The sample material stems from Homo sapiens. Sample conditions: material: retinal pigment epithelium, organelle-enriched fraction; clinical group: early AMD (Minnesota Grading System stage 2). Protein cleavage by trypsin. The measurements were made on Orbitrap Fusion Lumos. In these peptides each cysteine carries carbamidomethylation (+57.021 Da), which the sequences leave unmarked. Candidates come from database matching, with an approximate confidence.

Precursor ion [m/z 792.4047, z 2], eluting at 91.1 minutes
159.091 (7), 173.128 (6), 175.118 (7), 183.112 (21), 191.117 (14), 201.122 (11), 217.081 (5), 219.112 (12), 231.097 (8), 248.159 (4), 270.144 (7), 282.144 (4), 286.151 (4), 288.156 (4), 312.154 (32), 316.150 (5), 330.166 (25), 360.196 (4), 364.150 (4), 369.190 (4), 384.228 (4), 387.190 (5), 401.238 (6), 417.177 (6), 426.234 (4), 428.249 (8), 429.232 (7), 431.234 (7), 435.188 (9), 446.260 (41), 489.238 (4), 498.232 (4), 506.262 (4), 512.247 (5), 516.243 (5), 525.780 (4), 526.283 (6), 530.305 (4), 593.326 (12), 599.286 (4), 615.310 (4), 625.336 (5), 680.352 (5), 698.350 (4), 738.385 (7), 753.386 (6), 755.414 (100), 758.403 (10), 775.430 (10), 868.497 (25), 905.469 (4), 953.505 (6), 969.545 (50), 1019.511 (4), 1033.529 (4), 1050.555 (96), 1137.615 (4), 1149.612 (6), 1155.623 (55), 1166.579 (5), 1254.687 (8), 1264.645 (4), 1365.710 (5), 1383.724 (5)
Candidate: AFTDVPSIQIYSSR - near certain
Mods: none
Precursor error: -2.7 ppm
Matched intensity: 32%
Backbone bonds with an ion: 9 of 13
Species: Homo sapiens
Measured neutral mass: 1582.795 Da
Peak assignments: 175.118 is y1; 512.247 is y4; 625.336 is y5; 753.386 is y6; 953.505 is y8; 1050.555 is y9; 525.780 is y9^2; 1149.612 is y10; 1264.645 is y11; 1365.710 is y12; 219.112 is b2; 435.188 is b4; 1033.529 is y9-NH3; 417.177 is b4-H2O; 516.243 is b5-H2O; 191.117 is a2; 312.154 is int. DVP; 316.150 is int. TDV; 364.150 is int. FTD; 426.234 is int. PSIQ; 526.283 is y9^2 iso1
Probable second peptide in the scan: VTEVWTLPQVAGQR [z=2] - 201.122 is b2; 330.166 is b3; 360.196 is y3; 429.232 is b4; 431.234 is y4; 530.305 is y5; 615.310 is b5; 755.414 is y7; 868.497 is y8; 969.545 is y9; 1155.623 is y10; 1254.687 is y11; 1383.724 is y12